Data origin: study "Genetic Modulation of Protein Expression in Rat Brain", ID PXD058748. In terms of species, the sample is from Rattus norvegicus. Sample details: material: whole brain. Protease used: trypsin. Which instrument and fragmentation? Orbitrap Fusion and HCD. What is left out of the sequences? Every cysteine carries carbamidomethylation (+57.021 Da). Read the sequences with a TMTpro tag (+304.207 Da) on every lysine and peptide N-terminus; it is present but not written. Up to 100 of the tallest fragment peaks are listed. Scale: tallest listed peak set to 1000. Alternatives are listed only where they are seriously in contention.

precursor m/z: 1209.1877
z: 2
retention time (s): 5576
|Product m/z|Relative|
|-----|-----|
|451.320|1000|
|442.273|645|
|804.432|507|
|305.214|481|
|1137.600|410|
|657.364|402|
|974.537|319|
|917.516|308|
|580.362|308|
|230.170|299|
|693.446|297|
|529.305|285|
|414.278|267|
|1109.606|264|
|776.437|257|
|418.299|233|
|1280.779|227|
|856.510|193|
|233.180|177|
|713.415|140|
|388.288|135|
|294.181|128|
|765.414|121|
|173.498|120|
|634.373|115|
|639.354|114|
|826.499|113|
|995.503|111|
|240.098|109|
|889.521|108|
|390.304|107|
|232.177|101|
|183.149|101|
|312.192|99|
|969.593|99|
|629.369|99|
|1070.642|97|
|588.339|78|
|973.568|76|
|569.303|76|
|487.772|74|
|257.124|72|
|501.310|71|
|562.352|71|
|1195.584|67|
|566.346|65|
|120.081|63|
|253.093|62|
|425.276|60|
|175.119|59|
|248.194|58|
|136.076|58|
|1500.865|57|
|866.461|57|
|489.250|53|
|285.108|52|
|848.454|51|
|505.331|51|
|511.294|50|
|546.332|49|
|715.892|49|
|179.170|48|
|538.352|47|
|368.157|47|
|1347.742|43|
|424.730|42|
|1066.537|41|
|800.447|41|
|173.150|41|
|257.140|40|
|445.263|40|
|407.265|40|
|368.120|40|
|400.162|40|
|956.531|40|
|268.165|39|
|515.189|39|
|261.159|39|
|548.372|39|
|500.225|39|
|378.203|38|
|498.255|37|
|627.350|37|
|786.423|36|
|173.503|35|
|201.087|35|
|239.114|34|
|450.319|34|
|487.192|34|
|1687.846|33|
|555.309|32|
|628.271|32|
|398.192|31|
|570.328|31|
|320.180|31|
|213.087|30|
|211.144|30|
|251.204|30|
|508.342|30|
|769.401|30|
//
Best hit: HSQFIGYPITLYLEK
Reliability: very high
Molecular formula: C103[13C]14H179N21[15N]4O29
Calculated mass: 2416.3652 Da
Mass error: -1.8 ppm
Backbone bonds with an ion: 13 of 14
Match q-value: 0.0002
Residues the ladder does not order: P8-I9
Explained peaks: 451.320: y1 | 442.273: b1 | 804.432: b4 | 305.214: cleaved tag | 1137.600: b7 | 657.364: b3 | 974.537: b6 | 917.516: b5 | 580.362: y2 | 693.446: y3 | 529.305: b2 | 414.278: a1 | 1109.606: a7 | 776.437: a4 | 1280.779: y8 | 856.510: y4 | 713.415: y9-H2O^2 | 294.181: PIT-H2O internal | 639.354: b3-H2O | 889.521: a5 | 183.149: PI-CO internal | 312.192: PIT internal | 969.593: y5 | 629.369: a3 | 1070.642: y6 | 588.339: PITLY internal | 569.303: b7^2 | 501.310: a2 | 562.352: y2-H2O | 120.081: imm F | 425.276: PITL internal | 136.076: imm Y | 1500.865: y10 | 511.294: b2-H2O | 715.892: b10-H2O^2 | 1347.742: b9 | 956.531: b6-H2O | 261.159: FI internal | 378.203: TLY internal | 786.423: b4-H2O | 211.144: PI internal